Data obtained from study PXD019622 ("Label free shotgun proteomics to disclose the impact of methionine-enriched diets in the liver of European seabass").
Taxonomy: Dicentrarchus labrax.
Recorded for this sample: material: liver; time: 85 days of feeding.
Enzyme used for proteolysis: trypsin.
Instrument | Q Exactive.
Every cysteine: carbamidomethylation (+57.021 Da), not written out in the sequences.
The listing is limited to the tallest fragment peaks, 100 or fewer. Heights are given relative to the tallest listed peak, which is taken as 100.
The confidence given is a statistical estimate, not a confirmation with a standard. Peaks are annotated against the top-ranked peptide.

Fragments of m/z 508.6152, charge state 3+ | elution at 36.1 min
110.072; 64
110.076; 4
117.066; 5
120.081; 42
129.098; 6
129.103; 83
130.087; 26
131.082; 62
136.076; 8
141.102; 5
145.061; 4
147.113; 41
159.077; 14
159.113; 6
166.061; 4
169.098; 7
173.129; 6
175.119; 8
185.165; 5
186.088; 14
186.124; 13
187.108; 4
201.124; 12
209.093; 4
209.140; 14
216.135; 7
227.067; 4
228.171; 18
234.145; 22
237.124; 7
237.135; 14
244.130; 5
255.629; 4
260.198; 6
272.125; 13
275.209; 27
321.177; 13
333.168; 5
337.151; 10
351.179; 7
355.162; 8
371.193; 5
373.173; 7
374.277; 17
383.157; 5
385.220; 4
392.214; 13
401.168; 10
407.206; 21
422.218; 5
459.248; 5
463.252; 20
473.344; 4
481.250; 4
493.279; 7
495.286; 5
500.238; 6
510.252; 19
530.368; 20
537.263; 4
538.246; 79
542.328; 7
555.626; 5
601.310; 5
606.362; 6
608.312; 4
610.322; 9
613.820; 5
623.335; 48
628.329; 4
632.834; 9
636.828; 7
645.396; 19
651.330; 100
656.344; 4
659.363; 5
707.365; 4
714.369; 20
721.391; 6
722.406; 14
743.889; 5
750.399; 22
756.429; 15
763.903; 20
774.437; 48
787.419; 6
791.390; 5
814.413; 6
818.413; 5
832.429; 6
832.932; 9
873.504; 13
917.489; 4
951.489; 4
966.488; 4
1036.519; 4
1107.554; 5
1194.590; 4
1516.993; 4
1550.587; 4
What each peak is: y1-H2O 129.103 | y1-NH3 130.087 | imm Y 136.076 | y1 147.113 | internal DGV 272.125 | y2 275.209 | internal DGVV 371.193 | y3 374.277 | internal VEDG 401.168 | b3 407.206 | y4 473.344 | a4 510.252 | y5 530.368 | b4 538.246 | a5 623.335 | y6 645.396 | b5 651.330 | a6 722.406 | b6 750.399 | y7-H2O 756.429 | y7 774.437 | y8 873.504
Top hit: RYSMLVEDGVVKK
Estimated confidence: high
Modified residues: none; Molecular formula: C67H114N18O20S; Theoretical neutral mass: 1522.8177 Da; Precursor error: +3.9 ppm; Backbone bonds with an ion: 10 of 12; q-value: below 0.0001; Precursor neutral mass: 1522.824 Da; Residues the ladder does not order: R1-S3